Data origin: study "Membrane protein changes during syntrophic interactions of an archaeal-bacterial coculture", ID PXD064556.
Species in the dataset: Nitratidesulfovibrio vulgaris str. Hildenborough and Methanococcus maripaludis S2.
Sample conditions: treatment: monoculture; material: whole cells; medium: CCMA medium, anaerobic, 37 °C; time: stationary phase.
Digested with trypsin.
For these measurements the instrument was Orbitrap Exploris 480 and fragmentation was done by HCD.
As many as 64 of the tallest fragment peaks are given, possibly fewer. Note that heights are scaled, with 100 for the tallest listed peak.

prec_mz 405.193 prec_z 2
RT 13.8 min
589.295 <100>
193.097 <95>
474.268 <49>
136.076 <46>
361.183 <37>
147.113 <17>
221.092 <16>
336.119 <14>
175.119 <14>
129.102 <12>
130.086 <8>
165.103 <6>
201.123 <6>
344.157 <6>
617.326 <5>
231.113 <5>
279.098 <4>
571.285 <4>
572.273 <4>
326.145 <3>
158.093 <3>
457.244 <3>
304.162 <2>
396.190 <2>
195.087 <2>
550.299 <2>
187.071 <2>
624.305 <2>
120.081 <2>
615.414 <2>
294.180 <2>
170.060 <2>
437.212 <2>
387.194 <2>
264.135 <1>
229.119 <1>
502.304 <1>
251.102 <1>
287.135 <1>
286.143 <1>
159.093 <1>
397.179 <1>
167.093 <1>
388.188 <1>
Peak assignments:
| m/z | ion |
|---|---|
| 136.076 | imm Y |
| 158.093 | y1-NH3 |
| 175.119 | y1 |
| 187.071 | GE internal |
| 193.097 | a2 |
| 201.123 | DI-CO internal |
| 221.092 | b2 |
| 229.119 | DI internal |
| 251.102 | YD-CO internal |
| 279.098 | YD internal |
| 286.143 | y5-H2O++ |
| 287.135 | y2-NH3 |
| 304.162 | y2 |
| 336.119 | b3 |
| 344.157 | y3-NH3 |
| 361.183 | y3 |
| 396.190 | parent-H2O++ |
| 457.244 | y4-NH3 |
| 474.268 | y4 |
| 571.285 | y5-H2O |
| 572.273 | y5-NH3 |
| 589.295 | y5 |
Candidates, best first:
* GYDIGER | near certain, 99%
PTMs: none | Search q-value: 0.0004 | Source protein: Global nitrogen regulator NrpR (nrpR, Q6LZL7) | Location: 33-39 | Taxon: Methanococcus maripaludis | Measured neutral mass: 808.371 Da